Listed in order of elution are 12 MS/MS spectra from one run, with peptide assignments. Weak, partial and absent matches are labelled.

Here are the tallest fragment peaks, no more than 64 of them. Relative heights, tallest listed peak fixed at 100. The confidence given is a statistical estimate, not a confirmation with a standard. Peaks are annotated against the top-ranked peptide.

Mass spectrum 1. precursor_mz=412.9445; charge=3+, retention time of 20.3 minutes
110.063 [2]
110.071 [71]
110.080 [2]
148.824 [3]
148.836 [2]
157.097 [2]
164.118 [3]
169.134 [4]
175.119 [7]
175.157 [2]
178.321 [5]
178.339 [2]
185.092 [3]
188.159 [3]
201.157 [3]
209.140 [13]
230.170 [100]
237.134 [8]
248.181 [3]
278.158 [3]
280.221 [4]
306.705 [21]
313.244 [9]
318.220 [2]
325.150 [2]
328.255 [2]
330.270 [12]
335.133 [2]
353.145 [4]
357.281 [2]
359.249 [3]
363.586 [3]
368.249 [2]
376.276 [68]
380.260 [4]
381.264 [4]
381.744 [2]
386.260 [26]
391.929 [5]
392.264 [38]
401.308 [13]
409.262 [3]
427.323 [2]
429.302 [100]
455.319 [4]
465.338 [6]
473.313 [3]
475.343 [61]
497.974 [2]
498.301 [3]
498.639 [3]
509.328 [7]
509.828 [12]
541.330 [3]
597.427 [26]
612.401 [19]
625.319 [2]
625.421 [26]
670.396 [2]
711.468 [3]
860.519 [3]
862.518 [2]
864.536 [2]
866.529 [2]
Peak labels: y_1 376.276 | y_2 475.343 | y_3 612.401 | y_3(2+) 306.705 | y_4 711.468 | b_2 429.302 | b_4 625.421 | b_5(2+) 381.744 | y_1-NH3 359.249 | b_3-NH3 509.328 | a_1 330.270 | a_2 401.308 | a_4 597.427 | int VH-CO 209.140 | int VH 237.134 | imm H 110.071 | cleaved tag 230.170
Likeliest peptide: K[TMT6plex]APVHVK[TMT6plex]
Assignment confidence: fair, 70%
Other possibilities: none

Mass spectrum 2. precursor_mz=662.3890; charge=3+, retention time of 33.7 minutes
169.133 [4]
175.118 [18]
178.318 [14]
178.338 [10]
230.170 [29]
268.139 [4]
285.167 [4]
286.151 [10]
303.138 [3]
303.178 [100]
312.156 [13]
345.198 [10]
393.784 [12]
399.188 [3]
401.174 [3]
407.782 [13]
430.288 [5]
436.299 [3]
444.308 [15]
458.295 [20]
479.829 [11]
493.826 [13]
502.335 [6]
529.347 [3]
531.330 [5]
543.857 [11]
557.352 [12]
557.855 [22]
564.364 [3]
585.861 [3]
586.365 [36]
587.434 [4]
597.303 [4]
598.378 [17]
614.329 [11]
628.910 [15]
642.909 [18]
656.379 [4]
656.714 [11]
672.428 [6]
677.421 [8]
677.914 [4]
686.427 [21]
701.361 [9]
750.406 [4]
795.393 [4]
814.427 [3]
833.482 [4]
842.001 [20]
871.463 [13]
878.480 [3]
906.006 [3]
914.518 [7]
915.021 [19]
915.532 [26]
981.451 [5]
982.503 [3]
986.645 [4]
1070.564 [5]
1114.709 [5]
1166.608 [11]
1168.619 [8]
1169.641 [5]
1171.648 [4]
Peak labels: y_1 175.118 | y_2 303.178 | y_5 614.329 | y_6 701.361 | y_8 871.463 | y_10 1070.564 | b_1 587.434 | b_3(2+) 407.782 | b_5 986.645 | b_5(2+) 493.826 | b_6 1114.709 | b_6(2+) 557.855 | b_7(2+) 586.365 | b_8(2+) 642.909 | b_9(2+) 686.427 | b_12(2+) 842.001 | y_2-H2O 285.167 | y_2-NH3 286.151 | y_3-NH3 401.174 | y_5-NH3 597.303 | y_9-NH3 982.503 | b_9-H2O(2+) 677.421 | b_9-NH3(2+) 677.914 | b_12-NH3(2+) 833.482 | prec-NH3(3+) 656.714 | int PVD 312.156 | int SPVD 399.188 | cleaved tag 230.170
Likeliest peptide: [TMT6plex]-K[TMT6plex]GK[Acetyl]TAQGLSPVDQR
Assignment confidence: good, 85%
Other possibilities: none

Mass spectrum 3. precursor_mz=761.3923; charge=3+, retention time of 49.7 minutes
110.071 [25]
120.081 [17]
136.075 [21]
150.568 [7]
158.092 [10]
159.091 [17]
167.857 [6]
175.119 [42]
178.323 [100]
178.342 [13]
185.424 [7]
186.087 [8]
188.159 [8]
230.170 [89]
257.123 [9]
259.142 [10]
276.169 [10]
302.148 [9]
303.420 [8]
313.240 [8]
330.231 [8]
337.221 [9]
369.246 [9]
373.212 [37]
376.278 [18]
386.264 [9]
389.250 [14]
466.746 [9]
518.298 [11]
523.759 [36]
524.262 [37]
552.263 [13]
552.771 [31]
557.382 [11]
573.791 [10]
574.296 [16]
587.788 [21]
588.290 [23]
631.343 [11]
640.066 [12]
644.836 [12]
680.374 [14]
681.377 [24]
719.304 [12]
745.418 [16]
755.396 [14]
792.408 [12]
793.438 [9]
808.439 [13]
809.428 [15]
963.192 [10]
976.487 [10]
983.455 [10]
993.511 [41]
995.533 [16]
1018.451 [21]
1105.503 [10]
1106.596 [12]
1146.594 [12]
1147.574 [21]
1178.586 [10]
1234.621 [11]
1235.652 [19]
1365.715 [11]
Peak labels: y_1 175.119 | y_2 276.169 | y_3 389.250 | y_5 680.374 | y_6 808.439 | y_8 993.511 | y_9 1106.596 | b_4 745.418 | b_4(2+) 373.212 | b_7(2+) 523.759 | b_8(2+) 552.263 | b_9(2+) 587.788 | y_1-NH3 158.092 | y_2-NH3 259.142 | y_8-NH3 976.487 | imm F 120.081 | imm Y 136.075 | cleaved tag 230.170 | b_7(2+) M+1 524.262 | b_9(2+) M+1 588.290 | y_5 M+1 681.377
Likeliest peptide: [TMT6plex]-RPFDGEDGALGQQQYLTR with an M+2 precursor
Assignment confidence: firm, 99%
Other possibilities: none

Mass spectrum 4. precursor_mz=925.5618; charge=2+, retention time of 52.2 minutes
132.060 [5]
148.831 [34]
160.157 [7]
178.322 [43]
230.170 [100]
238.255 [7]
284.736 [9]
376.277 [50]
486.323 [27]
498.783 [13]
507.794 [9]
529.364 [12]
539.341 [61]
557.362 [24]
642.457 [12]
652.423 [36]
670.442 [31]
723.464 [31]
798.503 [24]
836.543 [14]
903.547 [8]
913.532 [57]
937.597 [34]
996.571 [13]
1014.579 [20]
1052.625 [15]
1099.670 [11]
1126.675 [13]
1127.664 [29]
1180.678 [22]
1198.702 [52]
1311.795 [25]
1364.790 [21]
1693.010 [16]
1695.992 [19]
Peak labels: y_1 376.277 | y_2 539.341 | y_3 652.423 | y_4 723.464 | y_5 836.543 | y_6 937.597 | y_7 1052.625 | y_8 1180.678 | y_10 1364.790 | b_2 486.323 | b_3 557.362 | b_4 670.442 | b_5 798.503 | b_6 913.532 | b_7 1014.579 | b_7(2+) 507.794 | b_8 1127.664 | b_9 1198.702 | b_10 1311.795 | b_7-H2O 996.571 | b_7-H2O(2+) 498.783 | a_3 529.364 | a_8 1099.670 | cleaved tag 230.170
Likeliest peptide: K[TMT6plex]QALQDTLALYK[TMT6plex]
Assignment confidence: good, 90%
Other possibilities: [TMT6plex]-KQALQDTLALYK[TMT6plex] (speculative, 5%)

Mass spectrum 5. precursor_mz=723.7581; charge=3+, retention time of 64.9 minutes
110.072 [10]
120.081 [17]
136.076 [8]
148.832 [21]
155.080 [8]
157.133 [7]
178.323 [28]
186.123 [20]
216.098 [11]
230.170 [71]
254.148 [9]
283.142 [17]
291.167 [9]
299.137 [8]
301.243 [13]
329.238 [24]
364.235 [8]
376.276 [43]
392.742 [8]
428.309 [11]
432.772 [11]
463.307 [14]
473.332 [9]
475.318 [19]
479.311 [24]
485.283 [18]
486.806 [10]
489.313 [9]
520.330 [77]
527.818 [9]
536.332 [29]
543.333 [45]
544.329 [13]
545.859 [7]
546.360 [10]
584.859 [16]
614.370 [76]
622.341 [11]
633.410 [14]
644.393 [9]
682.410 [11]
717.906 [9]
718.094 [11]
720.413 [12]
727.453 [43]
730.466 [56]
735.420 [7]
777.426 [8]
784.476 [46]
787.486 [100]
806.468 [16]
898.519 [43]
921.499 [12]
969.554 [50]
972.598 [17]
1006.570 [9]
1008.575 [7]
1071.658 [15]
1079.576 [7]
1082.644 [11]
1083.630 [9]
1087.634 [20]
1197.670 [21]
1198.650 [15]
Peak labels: y_1 376.276 | y_3 622.341 | y_4 735.420 | y_5 806.468 | y_6 921.499 | y_8 1079.576 | b_3(2+) 432.772 | b_4(2+) 489.313 | b_5(2+) 545.859 | b_8(2+) 682.410 | prec-NH3(3+) 718.094 | imm Y 136.076 | cleaved tag 230.170 | b_5(2+) M+1 546.360
Likeliest peptide: [TMT6plex]-K[TMT6plex]YNILGTN[Deamidated]AIMDK[TMT6plex]
Assignment confidence: fair, 75%
Other possibilities: none

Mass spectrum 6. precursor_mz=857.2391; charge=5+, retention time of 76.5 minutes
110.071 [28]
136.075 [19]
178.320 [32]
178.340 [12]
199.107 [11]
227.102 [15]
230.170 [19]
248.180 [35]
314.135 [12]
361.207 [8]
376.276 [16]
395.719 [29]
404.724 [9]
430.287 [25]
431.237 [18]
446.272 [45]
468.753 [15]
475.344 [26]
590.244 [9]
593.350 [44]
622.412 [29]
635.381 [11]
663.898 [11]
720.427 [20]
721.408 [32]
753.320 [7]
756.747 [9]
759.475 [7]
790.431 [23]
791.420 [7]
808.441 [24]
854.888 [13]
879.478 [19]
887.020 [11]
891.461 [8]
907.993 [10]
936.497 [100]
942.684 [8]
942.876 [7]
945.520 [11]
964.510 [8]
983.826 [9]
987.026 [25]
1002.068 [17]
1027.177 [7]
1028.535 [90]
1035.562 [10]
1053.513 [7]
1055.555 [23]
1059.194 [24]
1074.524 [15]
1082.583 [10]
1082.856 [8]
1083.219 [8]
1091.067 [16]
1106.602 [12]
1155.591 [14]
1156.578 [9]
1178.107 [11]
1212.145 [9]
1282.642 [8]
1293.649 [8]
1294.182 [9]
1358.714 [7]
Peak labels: y_4 446.272 | y_9 1028.535 | y_15(2+) 907.993 | y_17(2+) 987.026 | y_18(2+) 1055.555 | y_19(2+) 1091.067 | y_20(2+) 1155.591 | y_21(2+) 1212.145 | y_22(2+) 1293.649 | y_25(3+) 983.826 | y_27(3+) 1059.194 | y_28(3+) 1082.856 | b_2 430.287 | b_3 593.350 | b_4 721.408 | b_5 808.441 | b_6 879.478 | b_7 936.497 | b_8 1035.562 | b_9 1106.602 | y_12-NH3 1282.642 | b_5-H2O 790.431 | b_5-NH3 791.420 | int PE-CO 199.107 | int PE 227.102 | int PES 314.135 | int PESFE 590.244 | imm H 110.071 | imm Y 136.075 | cleaved tag 230.170
Likeliest peptide: [TMT6plex]-SLYQSAGVAPESFEYIEAHGTGTK[TMT6plex]VGDPQELN[Deamidated]GITR with an M+1 precursor
Assignment confidence: good, 90%
Other possibilities: none

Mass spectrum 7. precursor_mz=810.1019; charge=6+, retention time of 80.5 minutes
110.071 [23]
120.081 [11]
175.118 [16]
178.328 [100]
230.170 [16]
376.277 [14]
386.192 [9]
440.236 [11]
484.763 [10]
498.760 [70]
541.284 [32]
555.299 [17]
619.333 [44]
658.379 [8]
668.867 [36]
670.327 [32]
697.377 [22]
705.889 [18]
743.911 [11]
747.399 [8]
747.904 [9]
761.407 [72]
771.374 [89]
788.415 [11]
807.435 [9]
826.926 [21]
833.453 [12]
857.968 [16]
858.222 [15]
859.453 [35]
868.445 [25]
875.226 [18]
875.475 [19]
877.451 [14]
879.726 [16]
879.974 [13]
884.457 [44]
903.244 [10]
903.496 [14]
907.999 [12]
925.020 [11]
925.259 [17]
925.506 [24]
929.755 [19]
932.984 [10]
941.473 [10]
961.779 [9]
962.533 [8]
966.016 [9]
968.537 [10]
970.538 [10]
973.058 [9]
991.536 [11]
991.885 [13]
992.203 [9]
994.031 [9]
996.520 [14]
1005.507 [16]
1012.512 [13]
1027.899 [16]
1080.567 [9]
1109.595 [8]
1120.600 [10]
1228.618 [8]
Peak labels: y_1 175.118 | y_3 440.236 | y_4 541.284 | y_5 670.327 | y_6 771.374 | y_6(2+) 386.192 | y_7 884.457 | y_8 1012.512 | y_17(2+) 1120.600 | y_24(3+) 991.885 | b_5 788.415 | b_6 859.453 | b_7 996.520 | b_7(2+) 498.760 | b_8 1109.595 | b_8(2+) 555.299 | b_9(2+) 619.333 | b_10(2+) 668.867 | b_11(2+) 697.377 | b_12(2+) 761.407 | b_13(2+) 826.926 | b_14(2+) 877.451 | b_15(2+) 941.473 | b_17(2+) 1005.507 | b_23(3+) 991.536 | b_14-H2O(2+) 868.445 | imm H 110.071 | cleaved tag 230.170
Likeliest peptide: [TMT6plex]-LQGEMAHIQVGQMTQAGLLEHLK[TMT6plex]LENVSLSQQLTETQHR with an M+1 precursor
Assignment confidence: firm, 98%
Other possibilities: none

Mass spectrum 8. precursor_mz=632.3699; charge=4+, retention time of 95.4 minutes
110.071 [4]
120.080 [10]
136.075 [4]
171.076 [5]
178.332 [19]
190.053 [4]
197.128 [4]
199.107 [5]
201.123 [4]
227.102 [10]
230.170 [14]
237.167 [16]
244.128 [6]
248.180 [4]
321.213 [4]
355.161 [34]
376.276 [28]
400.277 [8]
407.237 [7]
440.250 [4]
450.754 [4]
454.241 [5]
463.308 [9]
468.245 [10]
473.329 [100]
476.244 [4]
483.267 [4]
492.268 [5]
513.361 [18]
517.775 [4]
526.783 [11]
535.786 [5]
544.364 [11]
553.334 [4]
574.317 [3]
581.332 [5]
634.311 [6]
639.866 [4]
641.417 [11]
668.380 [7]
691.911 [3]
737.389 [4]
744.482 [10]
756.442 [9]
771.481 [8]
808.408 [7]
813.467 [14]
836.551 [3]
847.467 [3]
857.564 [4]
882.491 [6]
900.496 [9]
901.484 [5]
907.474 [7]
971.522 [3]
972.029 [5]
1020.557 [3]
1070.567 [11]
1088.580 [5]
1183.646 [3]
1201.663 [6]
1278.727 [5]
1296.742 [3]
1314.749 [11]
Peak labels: y_1 376.276 | y_2 473.329 | y_2(2+) 237.167 | y_3 544.364 | y_5 744.482 | y_6 857.564 | b_2 400.277 | b_3 513.361 | b_4 641.417 | b_5 756.442 | b_6 813.467 | b_7 900.496 | b_9 1088.580 | b_10 1201.663 | b_11 1314.749 | b_7-H2O 882.491 | b_9-H2O 1070.567 | b_10-H2O 1183.646 | b_11-H2O 1296.742 | int PE-CO 199.107 | int SL 201.123 | int PE 227.102 | int PEQ 355.161 | int LPEQ 468.245 | int PEQLL 581.332 | cleaved tag 230.170
Likeliest peptide: [TMT6plex]-LGLQDGSTSLLPEQLLSAPK[TMT6plex] with an M+1 precursor
Assignment confidence: firm, 99%
Other possibilities: none

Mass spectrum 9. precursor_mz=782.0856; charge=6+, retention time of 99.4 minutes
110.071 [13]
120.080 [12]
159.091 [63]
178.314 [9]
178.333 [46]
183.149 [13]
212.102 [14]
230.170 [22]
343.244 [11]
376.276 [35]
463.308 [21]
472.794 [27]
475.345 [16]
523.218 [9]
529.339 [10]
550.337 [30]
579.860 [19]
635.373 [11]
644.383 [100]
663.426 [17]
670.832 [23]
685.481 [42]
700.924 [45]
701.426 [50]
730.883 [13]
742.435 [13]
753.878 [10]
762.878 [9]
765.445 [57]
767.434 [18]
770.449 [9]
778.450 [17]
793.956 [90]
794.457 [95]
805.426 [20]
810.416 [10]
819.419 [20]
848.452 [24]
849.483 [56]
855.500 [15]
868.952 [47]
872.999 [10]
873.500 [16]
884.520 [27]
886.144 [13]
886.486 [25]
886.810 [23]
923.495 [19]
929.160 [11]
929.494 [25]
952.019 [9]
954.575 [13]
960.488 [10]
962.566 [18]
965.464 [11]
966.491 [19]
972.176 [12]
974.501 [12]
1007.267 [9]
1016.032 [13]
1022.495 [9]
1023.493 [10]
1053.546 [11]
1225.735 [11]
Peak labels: y_1 376.276 | y_2 463.308 | y_3 550.337 | y_4 663.426 | y_5 778.450 | y_6 849.483 | y_7 962.566 | y_17(3+) 805.426 | y_18(3+) 848.452 | y_19(3+) 886.144 | y_20(3+) 929.160 | y_21(3+) 972.176 | b_4(2+) 472.794 | b_5(2+) 529.339 | b_6(2+) 579.860 | b_7(2+) 644.383 | b_8(2+) 700.924 | b_9(2+) 765.445 | b_10(2+) 793.956 | b_13(2+) 1016.032 | b_7-H2O(2+) 635.373 | imm H 110.071 | imm W 159.091 | cleaved tag 230.170 | b_8(2+) M+1 701.426 | b_10(2+) M+1 794.457 | y_19(3+) M+1 886.486 | y_20(3+) M+1 929.494
Likeliest peptide: [TMT6plex]-K[TMT6plex]IEDLTELEGWEELEDNEK[TMT6plex]EQITQHIADLSSK[TMT6plex] with an M+1 precursor
Assignment confidence: good, 95%
Other possibilities: none

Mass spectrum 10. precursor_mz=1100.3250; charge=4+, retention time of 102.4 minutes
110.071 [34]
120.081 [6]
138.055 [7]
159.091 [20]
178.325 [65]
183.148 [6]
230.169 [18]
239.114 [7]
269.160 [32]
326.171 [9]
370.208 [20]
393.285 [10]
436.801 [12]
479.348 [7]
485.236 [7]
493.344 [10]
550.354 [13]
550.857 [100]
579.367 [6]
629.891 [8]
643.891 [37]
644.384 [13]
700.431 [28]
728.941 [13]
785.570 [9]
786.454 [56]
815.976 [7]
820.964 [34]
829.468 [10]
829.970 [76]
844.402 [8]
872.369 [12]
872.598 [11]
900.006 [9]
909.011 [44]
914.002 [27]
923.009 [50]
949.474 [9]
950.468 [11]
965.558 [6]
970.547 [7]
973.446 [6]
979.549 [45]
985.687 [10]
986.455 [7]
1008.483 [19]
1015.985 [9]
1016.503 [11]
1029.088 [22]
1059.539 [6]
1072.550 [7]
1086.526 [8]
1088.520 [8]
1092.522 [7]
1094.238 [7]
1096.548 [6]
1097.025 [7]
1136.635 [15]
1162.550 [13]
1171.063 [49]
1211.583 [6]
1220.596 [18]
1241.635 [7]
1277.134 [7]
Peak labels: y_2 269.160 | y_3 370.208 | y_4 485.236 | y_7 872.369 | y_12(2+) 844.402 | y_15(2+) 1008.483 | y_18(2+) 1171.063 | y_19(2+) 1220.596 | y_20(2+) 1277.134 | b_3 785.570 | b_3(2+) 393.285 | b_4 872.598 | b_4(2+) 436.801 | b_5 985.687 | b_5(2+) 493.344 | b_6(2+) 550.857 | b_7(2+) 579.367 | b_8(2+) 643.891 | b_9(2+) 700.431 | b_10(2+) 728.941 | b_11(2+) 786.454 | b_12(2+) 829.970 | b_13(2+) 923.009 | b_14(2+) 979.549 | b_15(2+) 1029.088 | y_18-NH3(2+) 1162.550 | y_19-H2O(2+) 1211.583 | b_12-H2O(2+) 820.964 | b_13-H2O(2+) 914.002 | b_14-H2O(2+) 970.547 | int TH 239.114 | int PLD 326.171 | imm H 110.071 | imm W 159.091 | cleaved tag 230.169
Likeliest peptide: [TMT6plex]-K[TMT6plex]VVSLN[Deamidated]GELGDSWIVPLDNLTK[TMT6plex]DDLDEEEDTHL with an M+1 precursor
Assignment confidence: good, 90%
Other possibilities: none

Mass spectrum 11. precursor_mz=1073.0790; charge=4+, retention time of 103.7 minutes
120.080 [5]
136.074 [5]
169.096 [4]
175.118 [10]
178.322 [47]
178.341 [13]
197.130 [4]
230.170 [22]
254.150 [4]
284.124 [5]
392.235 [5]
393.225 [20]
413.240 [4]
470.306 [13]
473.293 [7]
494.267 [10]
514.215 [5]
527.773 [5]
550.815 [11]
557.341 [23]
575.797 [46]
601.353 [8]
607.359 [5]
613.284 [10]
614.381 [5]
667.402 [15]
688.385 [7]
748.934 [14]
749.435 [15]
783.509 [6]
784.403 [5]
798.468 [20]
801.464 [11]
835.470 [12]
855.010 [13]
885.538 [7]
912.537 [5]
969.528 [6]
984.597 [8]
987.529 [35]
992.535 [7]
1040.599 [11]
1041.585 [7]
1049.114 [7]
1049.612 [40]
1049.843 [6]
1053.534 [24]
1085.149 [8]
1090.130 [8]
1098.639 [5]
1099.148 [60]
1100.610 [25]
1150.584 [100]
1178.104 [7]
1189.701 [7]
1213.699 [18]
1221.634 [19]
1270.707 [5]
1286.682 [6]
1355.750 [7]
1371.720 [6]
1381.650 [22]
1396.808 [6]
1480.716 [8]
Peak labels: y_1 175.118 | y_4 470.306 | y_5 557.341 | y_7 783.509 | y_8 912.537 | b_8(2+) 667.402 | b_9(2+) 748.934 | b_10(2+) 798.468 | b_11(2+) 855.010 | b_13(2+) 992.535 | b_19(2+) 1286.682 | y_20-H2O(2+) 1100.610 | imm Y 136.074 | cleaved tag 230.170 | b_9(2+) M+1 749.435
Likeliest peptide: [TMT6plex]-K[TMT6plex]HPAAQLEYVIC[Carbamidomethyl]DSQ[Deamidated]SSVVLASQEYLELLSPVVR with an M+1 precursor
Assignment confidence: fair, 70%
Other possibilities: [TMT6plex]-K[TMT6plex]HPAAQLEYVIC[Carbamidomethyl]DSQSSVVLASQ[Deamidated]EYLELLSPVVR with an M+1 precursor (speculative, 15%)

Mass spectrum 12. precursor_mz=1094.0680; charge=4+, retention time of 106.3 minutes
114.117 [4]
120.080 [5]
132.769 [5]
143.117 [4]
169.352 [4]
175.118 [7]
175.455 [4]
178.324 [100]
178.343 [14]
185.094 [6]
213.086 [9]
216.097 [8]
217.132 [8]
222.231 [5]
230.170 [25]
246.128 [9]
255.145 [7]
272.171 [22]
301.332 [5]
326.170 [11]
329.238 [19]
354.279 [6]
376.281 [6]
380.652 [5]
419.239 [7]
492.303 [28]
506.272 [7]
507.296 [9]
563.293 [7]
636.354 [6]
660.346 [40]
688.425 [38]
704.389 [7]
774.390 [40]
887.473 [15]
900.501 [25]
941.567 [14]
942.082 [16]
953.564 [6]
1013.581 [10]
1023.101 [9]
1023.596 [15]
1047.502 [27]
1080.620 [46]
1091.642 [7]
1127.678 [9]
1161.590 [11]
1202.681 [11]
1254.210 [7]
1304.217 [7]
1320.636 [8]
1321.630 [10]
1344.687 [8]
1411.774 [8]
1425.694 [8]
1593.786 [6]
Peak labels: y_1 175.118 | y_2 272.171 | y_3 419.239 | y_4 506.272 | y_5 563.293 | y_6 660.346 | y_7 774.390 | y_8 887.473 | y_9 1047.502 | b_1 329.238 | b_2 492.303 | b_4 688.425 | b_6 900.501 | b_7 1013.581 | b_13(2+) 941.567 | b_14(2+) 1023.101 | b_15(2+) 1080.620 | b_17(2+) 1202.681 | y_2-NH3 255.145 | int PD 213.086 | int TN 216.097 | int PDL 326.170 | int DK[TMT6plex]Y 636.354 | imm F 120.080 | cleaved tag 230.170 | b_14(2+) M+1 1023.596
Likeliest peptide: [TMT6plex]-VYPVPDLLVIADK[TMT6plex]YDPFTTTNTEC[Carbamidomethyl]LC[Carbamidomethyl]INPGSFPR with an M+2 precursor
Assignment confidence: firm, 98%
Other possibilities: none

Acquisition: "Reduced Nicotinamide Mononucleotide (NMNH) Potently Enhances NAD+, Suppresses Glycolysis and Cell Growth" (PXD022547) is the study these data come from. Species of origin: Homo sapiens. Experimental condition: material: cultured cells. Protease used: trypsin. Measured on Orbitrap Fusion Lumos (HCD).